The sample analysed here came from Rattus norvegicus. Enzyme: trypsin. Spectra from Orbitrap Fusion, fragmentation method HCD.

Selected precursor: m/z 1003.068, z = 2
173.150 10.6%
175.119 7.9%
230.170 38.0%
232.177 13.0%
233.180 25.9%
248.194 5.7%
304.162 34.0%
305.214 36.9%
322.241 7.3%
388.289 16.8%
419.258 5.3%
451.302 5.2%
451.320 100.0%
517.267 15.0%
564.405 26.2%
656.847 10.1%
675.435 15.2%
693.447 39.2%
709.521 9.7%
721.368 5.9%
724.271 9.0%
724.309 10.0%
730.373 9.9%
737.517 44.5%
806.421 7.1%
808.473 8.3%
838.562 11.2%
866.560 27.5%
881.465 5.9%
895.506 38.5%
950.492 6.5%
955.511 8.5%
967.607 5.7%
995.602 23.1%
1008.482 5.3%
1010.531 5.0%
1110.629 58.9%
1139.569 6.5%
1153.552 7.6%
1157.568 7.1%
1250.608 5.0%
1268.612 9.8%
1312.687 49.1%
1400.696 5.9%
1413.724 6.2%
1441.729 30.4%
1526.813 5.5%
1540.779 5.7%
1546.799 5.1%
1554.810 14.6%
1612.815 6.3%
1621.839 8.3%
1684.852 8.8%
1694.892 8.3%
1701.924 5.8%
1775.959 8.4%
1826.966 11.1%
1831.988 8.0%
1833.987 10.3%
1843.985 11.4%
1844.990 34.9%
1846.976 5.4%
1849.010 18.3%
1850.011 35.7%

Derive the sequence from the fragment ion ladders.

Precursor at m/z 1003.068 and 2+, hence neutral mass 2004.121 Da.

The y ladder begins at 19.018 (water plus a proton) and is read from the C-terminus:
y1 451.320: +432.302 = K(+304.21)
y2 564.405: +113.085 = L/I
y3 693.447: +129.042 = E
y4 808.473: +115.026 = D
y5 895.506: +87.033 = S
y6 1010.531: +115.025 = D
y7 1139.569: +129.038 = E
y8 1268.612: +129.043 = E
Going from the last y ion to the whole peptide (MH+): 736.52 = K(+304.21) with the terminal +304.21

Beginning at a proton (1.007), read the b ions from the N-terminus:
b1 737.517: +736.510 = K(+304.21) with the terminal +304.21
b2 866.560: +129.043 = E
b3 995.602: +129.042 = E
b4 1110.629: +115.027 = D
b6 1312.687: +202.058 = a gap consistent with A + M, or D + S
b7 1441.729: +129.042 = E
b8 1554.810: +113.081 = L/I
Gap from the last b ion to MH+ - H2O: 432.31 = K(+304.21)

Peptide matched to the spectrum: [+304.2071]-K[+304.2071]EEDSDEIK[+304.2071], computed mass 2004.120 Da. These steps cannot tell L from I.

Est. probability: 0.99
Assignments:
- tag ion, 305.214
- y1, 451.320
- y2, 564.405
- b6(2+), 656.847
- y3-H2O, 675.435
- y3, 693.447
- a1, 709.521
- b7(2+), 721.368
- b1, 737.517
- y4, 808.473
- a2, 838.562
- b2, 866.560
- y5, 895.506
- a3, 967.607
- b3, 995.602
- y6, 1010.531
- b4, 1110.629
- y7, 1139.569
- y8-H2O, 1250.608
- y8, 1268.612
- b6, 1312.687
- b7, 1441.729
- a8, 1526.813
- b8, 1554.810